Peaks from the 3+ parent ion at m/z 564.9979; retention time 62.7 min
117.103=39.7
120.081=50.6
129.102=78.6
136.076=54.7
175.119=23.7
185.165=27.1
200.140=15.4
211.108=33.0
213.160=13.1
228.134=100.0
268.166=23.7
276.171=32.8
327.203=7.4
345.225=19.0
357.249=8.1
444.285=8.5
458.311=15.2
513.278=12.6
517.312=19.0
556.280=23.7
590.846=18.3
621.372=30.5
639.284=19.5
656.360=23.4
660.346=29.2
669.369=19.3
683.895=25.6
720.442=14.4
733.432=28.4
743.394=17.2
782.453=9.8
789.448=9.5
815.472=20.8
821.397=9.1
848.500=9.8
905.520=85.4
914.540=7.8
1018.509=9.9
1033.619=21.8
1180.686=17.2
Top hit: VQVSVFKGQVYILGR
Probability correct: 99%
Runners-up: none in contention
PTMs: none
Molecular formula: C79H129N21O20
Precursor error: -0.2 ppm
Share of listed intensity explained: 60%
Backbone bonds with an ion: 11 of 14
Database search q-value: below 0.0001
Protein: Argininosuccinate synthase (Ass1, P16460)
Protein positions: 349-363
Species: Mus musculus
Residues whose order the peaks leave open: V1-Q2, S4-V5, L13-G14
Identified fragments:
120.081  Imm-F
136.076  Imm-Y
175.119  y1
200.140  a2
211.108  b2-NH3
228.134  b2
276.171  internal-FK
327.203  b3
345.225  y3
458.311  y4
517.312  y9²⁺
590.846  y10²⁺
621.372  y5
683.895  y12²⁺
720.442  y6
733.432  y13²⁺
848.500  y7
905.520  y8
1033.619  y9
1180.686  y10

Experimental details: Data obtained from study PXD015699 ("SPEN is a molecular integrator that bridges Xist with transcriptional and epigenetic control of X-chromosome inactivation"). Sample species: Mus musculus. Experimental condition: material: nuclear extract; extract: GFP-trap immunoprecipitate. Proteolysis: trypsin. Spectra were recorded on Q Exactive HF-X using HCD fragmentation.